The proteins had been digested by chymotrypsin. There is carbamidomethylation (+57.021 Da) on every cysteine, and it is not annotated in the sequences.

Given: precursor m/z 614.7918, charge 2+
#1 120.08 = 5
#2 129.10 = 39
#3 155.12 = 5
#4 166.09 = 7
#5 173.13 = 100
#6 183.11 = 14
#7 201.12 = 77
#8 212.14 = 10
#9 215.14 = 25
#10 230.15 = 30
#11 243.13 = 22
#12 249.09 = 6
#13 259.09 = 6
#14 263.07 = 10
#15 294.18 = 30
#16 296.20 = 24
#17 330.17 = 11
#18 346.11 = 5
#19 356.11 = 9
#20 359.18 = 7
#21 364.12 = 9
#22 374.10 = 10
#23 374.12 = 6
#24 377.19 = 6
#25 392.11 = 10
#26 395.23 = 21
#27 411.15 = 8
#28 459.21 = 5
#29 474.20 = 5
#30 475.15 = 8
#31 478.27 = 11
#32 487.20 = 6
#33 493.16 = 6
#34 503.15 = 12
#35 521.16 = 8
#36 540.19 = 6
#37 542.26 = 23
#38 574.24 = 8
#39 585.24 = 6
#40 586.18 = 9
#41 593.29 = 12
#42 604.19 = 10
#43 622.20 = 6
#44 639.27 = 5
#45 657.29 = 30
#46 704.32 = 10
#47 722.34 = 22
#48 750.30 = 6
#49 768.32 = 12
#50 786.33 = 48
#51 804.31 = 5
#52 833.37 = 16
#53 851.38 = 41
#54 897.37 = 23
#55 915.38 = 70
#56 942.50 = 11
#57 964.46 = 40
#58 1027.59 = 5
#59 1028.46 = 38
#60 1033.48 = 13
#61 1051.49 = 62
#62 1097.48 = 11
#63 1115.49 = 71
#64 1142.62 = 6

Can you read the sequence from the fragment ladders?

Since the precursor at m/z 614.7918 has charge 2+, its neutral mass is 1227.569 Da.

Here is the y series, read from the C-terminus and starting from water plus a proton (19.018):
y1 166.09: +147.07 = F
y2 294.18: +128.09 = K
y3 395.23: +101.05 = T
y4 542.26: +147.03 = M(+15.99)
y5 657.29: +115.03 = D
y6 786.33: +129.04 = E
y7 915.38: +129.05 = E
y8 1028.46: +113.08 = L/I
y9 1115.49: +87.03 = S
MH+ exceeds the last y ion by 113.09, corresponding to L/I

Peptide match ISLEEDM(+15.99)TKF; calc. mass 1227.569 Da. The ladders do not distinguish L from I.

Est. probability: 99%
Explained peaks:
ion	m/z
imm F	120.08
y(1)	166.09
a(2)	173.13
b(2)-H2O	183.11
b(2)	201.12
internal TK-H2O	212.14
internal LE-CO	215.14
internal TK	230.15
internal LE	243.13
internal M(+15.99)T	249.09
internal EE	259.09
internal DM(+15.99)	263.07
y(2)	294.18
b(3)-H2O	296.20
internal SLE	330.17
internal DM(+15.99)T-H2O	346.11
internal EED-H2O	356.11
internal M(+15.99)TK-H2O	359.18
internal DM(+15.99)T	364.12
internal EDM(+15.99)-H2O	374.10
internal EED	374.12
internal M(+15.99)TK	377.19
internal EDM(+15.99)	392.11
y(3)	395.23
internal SLEE	459.21
y(4)-CH4SO	478.27
internal LEED	487.20
internal EDM(+15.99)T	493.16
internal EEDM(+15.99)	521.16
y(4)	542.26
y(5)-CH4SO	593.29
y(5)	657.29
y(6)-CH4SO	722.34
y(6)-H2O	768.32
y(6)	786.33
y(7)-CH4SO	851.38
y(7)-H2O	897.37
y(7)	915.38
y(8)-CH4SO	964.46
y(8)	1028.46
y(9)-CH4SO	1051.49
y(9)-H2O	1097.48
y(9)	1115.49